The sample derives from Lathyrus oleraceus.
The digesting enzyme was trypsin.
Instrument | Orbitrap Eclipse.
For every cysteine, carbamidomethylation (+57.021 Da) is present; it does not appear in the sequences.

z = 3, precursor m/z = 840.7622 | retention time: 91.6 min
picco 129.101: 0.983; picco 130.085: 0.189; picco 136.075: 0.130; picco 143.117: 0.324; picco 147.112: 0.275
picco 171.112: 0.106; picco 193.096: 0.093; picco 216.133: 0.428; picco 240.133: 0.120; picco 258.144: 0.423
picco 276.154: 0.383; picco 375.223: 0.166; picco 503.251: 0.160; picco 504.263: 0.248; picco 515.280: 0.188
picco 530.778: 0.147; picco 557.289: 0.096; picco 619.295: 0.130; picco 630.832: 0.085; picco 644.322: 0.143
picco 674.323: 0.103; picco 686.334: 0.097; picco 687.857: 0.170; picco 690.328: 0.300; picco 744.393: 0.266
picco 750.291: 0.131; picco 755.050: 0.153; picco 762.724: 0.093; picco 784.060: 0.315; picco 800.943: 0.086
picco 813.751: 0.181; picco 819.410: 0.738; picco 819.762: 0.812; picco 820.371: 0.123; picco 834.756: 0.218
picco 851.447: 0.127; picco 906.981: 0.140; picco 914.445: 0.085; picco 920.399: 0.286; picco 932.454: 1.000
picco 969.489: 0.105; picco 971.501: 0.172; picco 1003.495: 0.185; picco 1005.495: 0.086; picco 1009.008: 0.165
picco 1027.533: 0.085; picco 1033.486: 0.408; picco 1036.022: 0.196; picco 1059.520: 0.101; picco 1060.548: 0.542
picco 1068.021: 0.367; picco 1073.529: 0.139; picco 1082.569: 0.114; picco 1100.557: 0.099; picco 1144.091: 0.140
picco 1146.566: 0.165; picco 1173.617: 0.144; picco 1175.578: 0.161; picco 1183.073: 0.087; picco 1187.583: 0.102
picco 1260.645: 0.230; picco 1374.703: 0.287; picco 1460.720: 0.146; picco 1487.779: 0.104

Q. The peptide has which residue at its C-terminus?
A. Lysine (K)

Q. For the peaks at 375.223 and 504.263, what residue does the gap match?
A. Measured gap 129.040 versus residue mass 129.043: a match to glutamate (E).

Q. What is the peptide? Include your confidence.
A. GLSKEEM(ox)EILNSLKLEADEVEK
Reliability: 0.99

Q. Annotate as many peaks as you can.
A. y1-H2O (129.101), y1-NH3 (130.085), a2 (143.117), y1 (147.112), b2 (171.112), int SK (216.133), b3-H2O (240.133), b3 (258.144), y2 (276.154), y3 (375.223), int M(ox)EIL (503.251), y4 (504.263), b5 (515.280), y9 2+ (530.778), y5 (619.295), y11 2+ (630.832), b6 (644.322), b12 2+ (674.323), y12 2+ (687.857), y6 (690.328), y13 2+ (744.393), y19 3+ (755.050), y20 3+ (784.060), y14 2+ (800.943), precursor-H2O 3+ (834.756), b15 2+ (851.447), y8-H2O (914.445), b8 (920.399), y8 (932.454), b9-CH4SO (969.489), y17-CH4SO 2+ (971.501), y17 2+ (1003.495), b18 2+ (1009.008), b9 (1033.486), y18-CH4SO 2+ (1036.022), y9 (1060.548), y18 2+ (1068.021), b19 2+ (1073.529), b10-CH4SO (1082.569), b10 (1146.566), y20 2+ (1175.578), b21 2+ (1187.583), y12 (1374.703), b13 (1460.720), y13 (1487.779)